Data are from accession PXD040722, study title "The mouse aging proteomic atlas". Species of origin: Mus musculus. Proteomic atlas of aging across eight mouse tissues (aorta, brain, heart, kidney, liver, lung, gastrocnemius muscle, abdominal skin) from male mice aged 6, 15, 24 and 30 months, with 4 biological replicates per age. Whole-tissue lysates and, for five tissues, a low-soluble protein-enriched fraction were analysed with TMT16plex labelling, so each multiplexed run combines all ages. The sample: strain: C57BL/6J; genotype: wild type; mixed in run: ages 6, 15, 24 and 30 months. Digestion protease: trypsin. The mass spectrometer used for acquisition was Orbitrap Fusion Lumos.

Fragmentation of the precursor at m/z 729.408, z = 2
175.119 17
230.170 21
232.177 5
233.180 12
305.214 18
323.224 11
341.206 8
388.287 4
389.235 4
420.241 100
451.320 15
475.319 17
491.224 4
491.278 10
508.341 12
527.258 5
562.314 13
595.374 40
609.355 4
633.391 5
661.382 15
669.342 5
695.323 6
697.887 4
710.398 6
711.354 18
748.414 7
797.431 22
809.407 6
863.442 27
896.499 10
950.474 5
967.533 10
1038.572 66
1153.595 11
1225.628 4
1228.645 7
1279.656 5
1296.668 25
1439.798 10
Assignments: y1 +K(+304.21) at 451.320, y2 +G at 508.341, y3 +S at 595.374, y4 +D at 710.398, y5 +S at 797.431, y6 +V at 896.499, y7 +A at 967.533, y8 +A at 1038.572, b1 +(+304.21)-N(+0.98) at 420.241, b2 +A at 491.278, b3 +A at 562.314, b4 +V at 661.382, b5 +S at 748.414, b6 +D at 863.442, b7 +S at 950.474, a4 at 633.391, cleaved tag at 305.214
Top hit: (+304.21)-N(+0.98)AAVSDSGK(+304.21)
Confidence: 99%
Competing matches: none found
Chemical formula: C49[13C]14H106N12[15N]4O22 | Theoretical neutral mass: 1456.8019 Da | Share of listed intensity explained: 64% | Bonds covered: 8 of 8 | Source protein: Titin (Ttn, A2ASS6) | Neutral mass: 1456.801 Da | Order not fixed by the main ion series: none